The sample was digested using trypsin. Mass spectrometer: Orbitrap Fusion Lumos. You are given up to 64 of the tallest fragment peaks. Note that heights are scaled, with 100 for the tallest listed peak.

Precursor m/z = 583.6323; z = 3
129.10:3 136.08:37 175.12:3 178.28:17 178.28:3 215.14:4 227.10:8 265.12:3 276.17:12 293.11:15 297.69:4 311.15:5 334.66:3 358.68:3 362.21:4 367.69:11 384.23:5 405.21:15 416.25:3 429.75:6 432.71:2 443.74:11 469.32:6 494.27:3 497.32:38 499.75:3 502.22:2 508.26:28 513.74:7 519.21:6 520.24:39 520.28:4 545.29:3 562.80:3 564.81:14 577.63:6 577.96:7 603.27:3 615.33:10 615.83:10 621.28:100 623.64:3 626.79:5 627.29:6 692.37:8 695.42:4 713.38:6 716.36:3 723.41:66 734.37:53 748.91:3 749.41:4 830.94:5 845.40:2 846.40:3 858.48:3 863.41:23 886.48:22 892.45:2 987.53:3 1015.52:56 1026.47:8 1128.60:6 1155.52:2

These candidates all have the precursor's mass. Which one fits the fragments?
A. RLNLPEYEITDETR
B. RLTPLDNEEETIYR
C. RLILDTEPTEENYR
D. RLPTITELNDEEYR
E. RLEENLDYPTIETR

Answer: A (RLNLPEYEITDETR). Ion matches (b and y): 25 for A, 1 for B, 1 for C, 1 for D and 3 for E.

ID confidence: 0.99
Peak annotations: {"136.08": "immonium Y", "175.12": "y1", "215.14": "internal IT", "227.10": "internal PE", "265.12": "internal EY-CO", "276.17": "y2", "293.11": "internal EY", "297.69": "b5++", "311.15": "y5++", "358.68": "y6-H2O++", "362.21": "b6++", "367.69": "y6++", "384.23": "b3", "405.21": "y3", "443.74": "b7++", "469.32": "a4", "497.32": "b4", "499.75": "b8-NH3++", "502.22": "y4-H2O", "508.26": "b8++", "513.74": "y8++", "519.21": "internal PEYE", "520.24": "y4", "564.81": "b9++", "577.63": "p-H2O+++", "577.96": "p-NH3+++", "603.27": "y5-H2O", "615.33": "b10++", "615.83": "b10++ isotope", "621.28": "y5", "626.79": "y10++", "627.29": "y10++ isotope", "695.42": "a6", "716.36": "y6-H2O", "723.41": "b6", "734.37": "y6", "845.40": "y7-H2O", "858.48": "a7", "863.41": "y7", "886.48": "b7", "987.53": "a8", "1015.52": "b8", "1026.47": "y8", "1128.60": "b9", "1155.52": "y9"}